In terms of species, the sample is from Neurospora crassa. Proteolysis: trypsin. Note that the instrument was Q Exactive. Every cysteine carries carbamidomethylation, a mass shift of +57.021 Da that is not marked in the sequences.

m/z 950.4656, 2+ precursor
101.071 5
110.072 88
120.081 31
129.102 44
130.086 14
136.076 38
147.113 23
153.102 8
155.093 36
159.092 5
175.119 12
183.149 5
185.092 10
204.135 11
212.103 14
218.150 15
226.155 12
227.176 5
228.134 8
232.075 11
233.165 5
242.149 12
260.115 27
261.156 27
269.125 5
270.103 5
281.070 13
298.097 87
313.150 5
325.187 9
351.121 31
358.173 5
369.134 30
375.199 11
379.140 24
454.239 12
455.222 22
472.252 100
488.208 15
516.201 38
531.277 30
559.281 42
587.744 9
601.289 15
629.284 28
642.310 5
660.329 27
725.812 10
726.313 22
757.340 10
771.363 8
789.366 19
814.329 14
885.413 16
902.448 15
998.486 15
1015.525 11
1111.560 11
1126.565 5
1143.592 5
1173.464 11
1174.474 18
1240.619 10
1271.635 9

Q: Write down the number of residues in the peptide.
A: It contains 17 residues.

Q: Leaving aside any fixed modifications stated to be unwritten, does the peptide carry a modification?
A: None to report.

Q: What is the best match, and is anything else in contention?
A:
1) HCAFIQQLLETSPNGGK: 90%

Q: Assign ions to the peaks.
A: 101.07 is imm Q, 110.07 is imm H, 120.08 is imm F, 129.10 is y1-18, 130.09 is y1-17, 147.11 is y1, 185.09 is int. SP, 204.14 is y2, 212.10 is int. PN, 227.18 is int. LL, 232.08 is int. CA, 242.15 is int. IQ, 261.16 is y3, 269.13 is int. PNG, 270.10 is a2, 298.10 is b2, 351.12 is b3-18, 358.17 is y4-17, 369.13 is b3, 375.20 is y4, 379.14 is int. CAF, 455.22 is y5-17, 472.25 is y5, 488.21 is a4, 516.20 is b4, 559.28 is y6, 601.29 is a5, 629.28 is b5, 642.31 is y7-18, 660.33 is y7, 757.34 is b6, 771.36 is y8-18, 789.37 is y8, 885.41 is b7, 902.45 is y9, 998.49 is b8, 1015.53 is y10, 1111.56 is b9, 1126.57 is y11-17, 1143.59 is y11, 1240.62 is b10, 1271.64 is y12